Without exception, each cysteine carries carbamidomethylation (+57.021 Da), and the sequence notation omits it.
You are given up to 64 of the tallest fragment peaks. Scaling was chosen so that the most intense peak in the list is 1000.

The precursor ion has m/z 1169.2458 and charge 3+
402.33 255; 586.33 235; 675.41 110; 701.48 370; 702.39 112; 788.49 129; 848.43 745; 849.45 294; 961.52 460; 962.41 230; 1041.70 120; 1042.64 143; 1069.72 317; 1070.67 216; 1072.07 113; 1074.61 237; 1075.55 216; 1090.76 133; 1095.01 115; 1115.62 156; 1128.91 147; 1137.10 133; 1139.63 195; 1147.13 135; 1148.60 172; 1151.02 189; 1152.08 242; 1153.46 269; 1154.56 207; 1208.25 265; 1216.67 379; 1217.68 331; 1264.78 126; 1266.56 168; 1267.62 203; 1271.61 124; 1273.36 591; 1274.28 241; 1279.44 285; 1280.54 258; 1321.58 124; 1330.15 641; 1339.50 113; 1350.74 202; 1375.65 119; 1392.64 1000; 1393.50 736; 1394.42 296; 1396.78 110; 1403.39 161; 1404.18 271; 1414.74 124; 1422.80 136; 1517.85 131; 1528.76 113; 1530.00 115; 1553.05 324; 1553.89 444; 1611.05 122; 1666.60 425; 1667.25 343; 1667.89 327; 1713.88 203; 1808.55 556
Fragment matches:
* 402.33 = y3
* 586.33 = y5
* 701.48 = y6
* 848.43 = y7
* 961.52 = y8
* 1074.61 = y9
* 1350.74 = y11
* 1271.61 = y23^2
* 1279.44 = b12
* 1392.64 = b13
* 1216.67 = b22^2
* 1273.36 = b23^2
* 1403.39 = b25^2
* 1553.05 = b28^2
* 1666.60 = b30^2
* 1069.72 = b20-18^2
* 1151.02 = b21-18^2
* 702.39 = y6 isotope
* 849.45 = y7 isotope
* 962.41 = y8 isotope
* 1280.54 = b12 isotope
* 1393.50 = b13 isotope
Hits:
  MPENMSFQDGAALPMSYLTAYILLFDIANLR: strong
Molecular formula: C159H245N37O46S3; Calculated monoisotopic mass: 3504.7132 Da; Mass error: +0.7 ppm; Matched intensity: 48%; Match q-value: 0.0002; Precursor neutral mass: 3504.716 Da

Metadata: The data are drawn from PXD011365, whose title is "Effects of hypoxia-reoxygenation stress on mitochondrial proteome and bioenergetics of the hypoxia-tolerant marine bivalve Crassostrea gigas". The sample analysed here came from Magallana gigas. The sample: material: gill mitochondria; extract: phosphoprotein-enriched mitochondrial proteins. The protein sample was treated with trypsin for digestion. MS2 resolution: low (0.5 m/z tolerance).